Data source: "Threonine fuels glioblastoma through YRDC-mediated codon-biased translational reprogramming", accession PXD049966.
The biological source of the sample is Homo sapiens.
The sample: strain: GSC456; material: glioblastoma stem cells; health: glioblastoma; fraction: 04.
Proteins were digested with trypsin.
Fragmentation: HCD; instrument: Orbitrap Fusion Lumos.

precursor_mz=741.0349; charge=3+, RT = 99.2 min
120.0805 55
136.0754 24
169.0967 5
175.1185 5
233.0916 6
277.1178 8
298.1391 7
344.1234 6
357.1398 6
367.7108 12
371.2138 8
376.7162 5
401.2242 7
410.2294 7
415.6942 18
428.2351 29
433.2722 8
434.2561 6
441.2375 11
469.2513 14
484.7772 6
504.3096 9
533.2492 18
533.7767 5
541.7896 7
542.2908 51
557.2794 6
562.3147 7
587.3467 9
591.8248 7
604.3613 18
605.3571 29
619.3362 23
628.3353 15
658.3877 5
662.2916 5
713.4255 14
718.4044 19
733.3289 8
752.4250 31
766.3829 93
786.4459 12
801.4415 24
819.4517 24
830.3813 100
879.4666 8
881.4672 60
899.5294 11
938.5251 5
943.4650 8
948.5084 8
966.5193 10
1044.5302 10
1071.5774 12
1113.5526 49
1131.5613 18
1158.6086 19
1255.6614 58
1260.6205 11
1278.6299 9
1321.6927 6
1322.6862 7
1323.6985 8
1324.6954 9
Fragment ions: 120.0805 (imm. F) | 136.0754 (imm. Y) | 169.0967 (internal-PA) | 175.1185 (y1+) | 277.1178 (internal-FE) | 298.1391 (internal-PAE) | 415.6942 (y8++) | 433.2722 (b1+) | 469.2513 (y5-CH4SO+) | 504.3096 (b2+) | 533.2492 (y5+) | 587.3467 (b3-H2O+) | 605.3571 (b3+) | 662.2916 (y6+) | 733.3289 (y7+) | 752.4250 (b4+) | 766.3829 (y8-CH4SO+) | 830.3813 (y8+) | 879.4666 (y9-CH4SO+) | 881.4672 (b5+) | 943.4650 (y9+) | 1044.5302 (b6+) | 1113.5526 (b7-H2O+) | 1131.5613 (b7+) | 1260.6205 (b8-H2O+) | 1278.6299 (b8+)
First choice: [+304.2071]-QATFEYSFIPAEPM[+15.9949]GGR
Chance of being right: 98%
Elemental formula: C94[13C]7H150N22[15N]2O30S; Monoisotopic mass: 2220.0846 Da; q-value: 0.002; Order not fixed by the main ion series: P13-G16